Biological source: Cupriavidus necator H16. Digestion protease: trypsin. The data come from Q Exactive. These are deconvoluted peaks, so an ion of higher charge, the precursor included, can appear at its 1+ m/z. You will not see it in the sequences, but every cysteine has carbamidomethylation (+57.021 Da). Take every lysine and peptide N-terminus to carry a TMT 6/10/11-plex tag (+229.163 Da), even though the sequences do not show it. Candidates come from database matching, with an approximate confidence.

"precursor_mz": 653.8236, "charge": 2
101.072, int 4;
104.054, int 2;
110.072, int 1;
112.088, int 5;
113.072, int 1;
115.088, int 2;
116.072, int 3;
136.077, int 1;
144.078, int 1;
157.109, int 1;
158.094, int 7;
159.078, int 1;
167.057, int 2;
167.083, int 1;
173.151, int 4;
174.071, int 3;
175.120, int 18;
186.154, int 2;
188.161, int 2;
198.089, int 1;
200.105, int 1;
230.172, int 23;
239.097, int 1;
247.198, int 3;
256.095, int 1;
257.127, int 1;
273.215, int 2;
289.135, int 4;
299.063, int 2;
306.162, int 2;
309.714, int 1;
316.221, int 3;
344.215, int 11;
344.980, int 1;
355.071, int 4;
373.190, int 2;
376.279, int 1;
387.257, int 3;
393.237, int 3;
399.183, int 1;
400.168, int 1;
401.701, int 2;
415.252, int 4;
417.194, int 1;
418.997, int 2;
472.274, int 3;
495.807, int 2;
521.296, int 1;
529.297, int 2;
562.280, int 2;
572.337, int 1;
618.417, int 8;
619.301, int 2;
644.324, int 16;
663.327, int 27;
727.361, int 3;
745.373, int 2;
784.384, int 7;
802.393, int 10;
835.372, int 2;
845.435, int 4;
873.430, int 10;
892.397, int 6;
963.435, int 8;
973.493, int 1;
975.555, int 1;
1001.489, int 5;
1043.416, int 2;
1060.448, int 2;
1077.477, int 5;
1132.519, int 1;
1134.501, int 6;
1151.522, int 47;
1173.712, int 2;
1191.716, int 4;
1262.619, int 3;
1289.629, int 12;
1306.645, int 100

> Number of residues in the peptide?
11 residues in total.

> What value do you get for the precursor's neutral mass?
(m/z − 1.00728) × 2 = 1305.633 Da.

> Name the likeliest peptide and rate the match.
NAGGDTGAQMR [99%]

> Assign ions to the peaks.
{"precursor": 1306.65, "y6": 663.33, "intact tag": 230.17, "y1": 175.12, "b5": 644.32, "b1": 344.22, "b7": 802.39, "b8": 873.43, "y10": 963.44, "y1-NH3": 158.09, "b7-H2O": 784.38, "y9": 892.40, "b9": 1001.49, "imm. R-NH3": 112.09, "b2": 415.25, "imm. Q": 101.07, "y2-NH3": 289.14, "a8": 845.44, "a1": 316.22, "a2": 387.26, "b6-H2O": 727.36, "b3": 472.27, "b6": 745.37, "b4": 529.30, "y2": 306.16, "imm. M": 104.05, "y5": 562.28, "y8": 835.37, "int. GAQ": 257.13, "y3-NH3": 417.19, "y1-H2O": 157.11, "a9": 973.49}

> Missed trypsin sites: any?
None were missed.

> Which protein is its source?
sn-glycerol-3-phosphate import ATP-binding protein UgpC (ugpC, Q0K998), residues 248 to 258.

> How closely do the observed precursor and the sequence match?
The calculated m/z comes out at 653.8222, for an error of +2.1 ppm.

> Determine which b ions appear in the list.
b1, b2, b3, b4, b5, b6, b7, b8 and b9.